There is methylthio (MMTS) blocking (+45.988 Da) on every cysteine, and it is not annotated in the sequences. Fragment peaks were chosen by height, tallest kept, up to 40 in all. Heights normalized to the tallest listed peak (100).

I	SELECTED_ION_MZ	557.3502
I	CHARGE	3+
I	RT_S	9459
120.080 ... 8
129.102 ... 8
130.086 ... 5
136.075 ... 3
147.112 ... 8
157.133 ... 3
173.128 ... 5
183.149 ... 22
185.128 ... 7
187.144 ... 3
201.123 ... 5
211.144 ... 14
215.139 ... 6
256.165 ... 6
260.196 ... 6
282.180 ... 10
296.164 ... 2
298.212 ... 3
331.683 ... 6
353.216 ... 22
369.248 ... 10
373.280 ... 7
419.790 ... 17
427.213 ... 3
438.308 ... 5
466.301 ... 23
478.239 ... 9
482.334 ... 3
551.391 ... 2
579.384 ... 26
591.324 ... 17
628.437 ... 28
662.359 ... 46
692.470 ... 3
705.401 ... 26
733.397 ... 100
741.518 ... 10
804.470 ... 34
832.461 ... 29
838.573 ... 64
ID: RSAYLAAVPLAAILIK
Match probability: 0.65
Close rivals: RSAYLAAVPIAAILIK [0.35]
The I/L forms fit the peaks equally well.
Assigned peaks (first sequence):
- b7, 733.397
- y8, 838.573
- b6, 662.359
- a8, 804.470
- b8, 832.461
- y6, 628.437
- int PLAAIL, 579.384
- a7, 705.401
- int PLAAI, 466.301
- int PLAA, 353.216
- int PL-CO, 183.149
- b5, 591.324
- y8^2, 419.790
- int PL, 211.144
- y7, 741.518
- int LAAI, 369.248
- int PLA, 282.180
- b4, 478.239
- y1, 147.112
- y1-H2O, 129.102
- y3, 373.280
- int LA, 185.128
- b6^2, 331.683
- y2, 260.196
- int LAA, 256.165
- y1-NH3, 130.086
- y3^2, 187.144
- int AIL, 298.212
- immonium Y, 136.075
- int LA-CO, 157.133
- b5^2, 296.164

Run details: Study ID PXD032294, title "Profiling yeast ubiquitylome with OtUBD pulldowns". organism=Saccharomyces cerevisiae. Experimental condition: material: whole cell lysate, affinity pulldown eluate; medium: YPD; time: mid-exponential phase. Peptides were generated by digestion with trypsin. Data acquired on Q Exactive.